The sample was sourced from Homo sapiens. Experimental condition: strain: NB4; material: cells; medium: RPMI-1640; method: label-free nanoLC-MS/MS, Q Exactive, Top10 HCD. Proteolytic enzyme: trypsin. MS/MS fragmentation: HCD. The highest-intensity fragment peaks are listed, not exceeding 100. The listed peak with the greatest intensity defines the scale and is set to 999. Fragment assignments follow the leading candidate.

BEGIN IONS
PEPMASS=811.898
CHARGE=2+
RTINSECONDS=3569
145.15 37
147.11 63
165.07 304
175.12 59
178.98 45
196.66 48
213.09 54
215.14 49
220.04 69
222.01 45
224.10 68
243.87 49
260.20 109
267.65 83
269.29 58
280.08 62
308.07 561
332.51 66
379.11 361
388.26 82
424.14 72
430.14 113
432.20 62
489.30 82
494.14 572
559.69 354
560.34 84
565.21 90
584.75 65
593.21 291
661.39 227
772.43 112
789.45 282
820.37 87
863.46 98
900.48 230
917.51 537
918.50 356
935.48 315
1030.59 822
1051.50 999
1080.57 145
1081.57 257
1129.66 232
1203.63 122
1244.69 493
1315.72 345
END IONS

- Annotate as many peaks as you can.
  1030.59 y9, 494.14 b4, 308.07 b2, 917.51 y8, 1244.69 y11, 379.11 b3, 1315.72 y12, 593.21 b5, 789.45 y7, 1129.66 y10, 900.48 y8-NH3, 661.39 y6, 430.14 b4-CH4SO, 772.43 y7-NH3, 260.20 y2, 565.21 a5, 560.34 y5, 388.26 y3, 489.30 y4, 147.11 y1, 280.08 a2

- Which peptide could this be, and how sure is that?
  M(+15.99)C(+57.02)ADVLQQTATQIK
Reliability: firm

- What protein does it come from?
  Mediator of RNA polymerase II transcription subunit 24 (MED24, O75448), residues 673 to 686.

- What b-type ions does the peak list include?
  b2, b3, b4 and b5.